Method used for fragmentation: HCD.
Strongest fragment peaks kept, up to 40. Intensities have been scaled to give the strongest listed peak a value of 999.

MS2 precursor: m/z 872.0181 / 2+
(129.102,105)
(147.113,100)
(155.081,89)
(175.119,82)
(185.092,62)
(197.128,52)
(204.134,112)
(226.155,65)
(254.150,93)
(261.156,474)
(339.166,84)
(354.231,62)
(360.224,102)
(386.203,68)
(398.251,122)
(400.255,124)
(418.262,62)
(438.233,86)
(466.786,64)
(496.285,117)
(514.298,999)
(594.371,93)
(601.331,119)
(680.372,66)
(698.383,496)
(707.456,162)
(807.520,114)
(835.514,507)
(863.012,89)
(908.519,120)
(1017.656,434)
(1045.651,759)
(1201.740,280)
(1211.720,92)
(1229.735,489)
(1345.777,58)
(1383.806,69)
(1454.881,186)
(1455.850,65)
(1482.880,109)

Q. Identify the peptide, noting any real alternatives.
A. RLQPVLQPLPSPGVGGK
Certainty: very high, 99%

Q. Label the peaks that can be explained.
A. 147.113 [y1] | 204.134 [y2] | 261.156 [y3] | 360.224 [y4] | 514.298 [y6] | 601.331 [y7] | 698.383 [y8] | 908.519 [y10] | 1345.777 [y14] | 398.251 [b3] | 594.371 [b5] | 707.456 [b6] | 835.514 [b7] | 466.786 [b8²⁺] | 1045.651 [b9] | 1229.735 [b11] | 1383.806 [b13] | 1482.880 [b14] | 129.102 [y1-H2O] | 680.372 [y8-H2O] | 1211.720 [b11-H2O] | 807.520 [a7] | 1017.656 [a9] | 1201.740 [a11] | 1454.881 [a14] | 863.012 [precursor-H2O²⁺] | 155.081 [int PG] | 185.092 [int PS] | 197.128 [int PV] | 254.150 [int PGV] | 339.166 [int PSPG] | 438.233 [int PSPGV]

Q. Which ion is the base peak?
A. The peak at m/z 514.298 is the ion y6, which here means the last 6 residues (PGVGGK), charge 1+.

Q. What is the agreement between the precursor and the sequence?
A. Calculated m/z 872.0174 implies an error of +0.8 ppm.

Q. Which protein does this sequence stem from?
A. Collagen alpha-3(VI) chain (COL6A3, P12111), residues 1215 to 1231.

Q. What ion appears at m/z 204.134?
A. The identity of the m/z 204.134 peak is y2: the last 2 residues (GK), charge 1+.